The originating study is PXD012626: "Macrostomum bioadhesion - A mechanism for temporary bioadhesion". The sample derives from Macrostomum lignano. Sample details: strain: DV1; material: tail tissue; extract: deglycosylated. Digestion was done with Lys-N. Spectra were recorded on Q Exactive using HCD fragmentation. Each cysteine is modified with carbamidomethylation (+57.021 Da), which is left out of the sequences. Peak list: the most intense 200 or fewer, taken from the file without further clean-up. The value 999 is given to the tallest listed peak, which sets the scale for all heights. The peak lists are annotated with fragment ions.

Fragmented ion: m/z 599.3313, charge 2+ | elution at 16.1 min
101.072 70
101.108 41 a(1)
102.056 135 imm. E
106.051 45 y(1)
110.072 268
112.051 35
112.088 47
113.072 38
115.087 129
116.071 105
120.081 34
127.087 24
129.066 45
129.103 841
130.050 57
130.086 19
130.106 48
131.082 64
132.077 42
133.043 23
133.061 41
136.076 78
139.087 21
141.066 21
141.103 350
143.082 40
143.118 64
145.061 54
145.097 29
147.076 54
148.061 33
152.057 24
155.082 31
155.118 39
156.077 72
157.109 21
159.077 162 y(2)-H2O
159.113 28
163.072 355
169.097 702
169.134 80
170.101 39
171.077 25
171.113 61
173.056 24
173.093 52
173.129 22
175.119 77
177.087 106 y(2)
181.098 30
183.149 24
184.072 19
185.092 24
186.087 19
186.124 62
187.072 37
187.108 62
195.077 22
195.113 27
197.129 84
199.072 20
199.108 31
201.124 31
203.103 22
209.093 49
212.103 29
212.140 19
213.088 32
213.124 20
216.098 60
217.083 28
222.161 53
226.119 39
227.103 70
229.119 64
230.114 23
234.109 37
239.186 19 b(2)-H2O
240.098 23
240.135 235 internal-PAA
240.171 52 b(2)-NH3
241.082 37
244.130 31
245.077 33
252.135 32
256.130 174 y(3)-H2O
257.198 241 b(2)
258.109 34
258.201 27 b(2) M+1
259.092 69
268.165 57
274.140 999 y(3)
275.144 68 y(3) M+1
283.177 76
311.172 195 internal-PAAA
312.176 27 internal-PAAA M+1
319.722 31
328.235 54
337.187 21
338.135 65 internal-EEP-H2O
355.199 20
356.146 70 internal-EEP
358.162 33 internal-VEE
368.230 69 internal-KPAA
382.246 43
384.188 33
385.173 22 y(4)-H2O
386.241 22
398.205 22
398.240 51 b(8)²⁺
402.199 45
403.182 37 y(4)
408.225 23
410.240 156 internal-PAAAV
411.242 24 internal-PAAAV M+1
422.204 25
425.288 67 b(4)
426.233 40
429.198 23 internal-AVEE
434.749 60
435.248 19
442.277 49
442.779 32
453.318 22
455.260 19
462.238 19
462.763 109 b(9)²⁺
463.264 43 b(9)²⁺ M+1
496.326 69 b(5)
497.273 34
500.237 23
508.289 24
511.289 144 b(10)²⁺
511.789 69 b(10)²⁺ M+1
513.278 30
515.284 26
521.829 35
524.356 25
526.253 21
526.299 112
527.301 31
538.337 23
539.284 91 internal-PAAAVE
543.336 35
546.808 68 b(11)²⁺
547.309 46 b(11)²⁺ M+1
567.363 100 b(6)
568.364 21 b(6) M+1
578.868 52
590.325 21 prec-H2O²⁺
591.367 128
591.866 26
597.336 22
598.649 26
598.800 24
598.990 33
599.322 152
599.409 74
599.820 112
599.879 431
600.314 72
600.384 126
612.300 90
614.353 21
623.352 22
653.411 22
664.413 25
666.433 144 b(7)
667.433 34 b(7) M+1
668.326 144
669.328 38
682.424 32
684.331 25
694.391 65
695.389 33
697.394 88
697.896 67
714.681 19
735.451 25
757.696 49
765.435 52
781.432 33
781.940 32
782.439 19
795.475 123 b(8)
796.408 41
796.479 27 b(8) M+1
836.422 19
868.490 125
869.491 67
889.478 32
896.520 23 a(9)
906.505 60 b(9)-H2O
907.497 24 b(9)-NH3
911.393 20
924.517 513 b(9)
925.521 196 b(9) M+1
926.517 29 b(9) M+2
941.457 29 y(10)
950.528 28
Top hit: KKPAAAVEEPAS 99%
Modified residues: none
Elemental formula: C52H88N14O18
Calculated monoisotopic mass: 1196.6401 Da
Cleavages seen: 9 of 11
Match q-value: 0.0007
Protein: non-specific serine/threonine protein kinase (BOX15_Mlig034205g3, A0A267EX76)
Position in protein: 692-703
Organism: Macrostomum lignano
Neutral mass: 1196.648 Da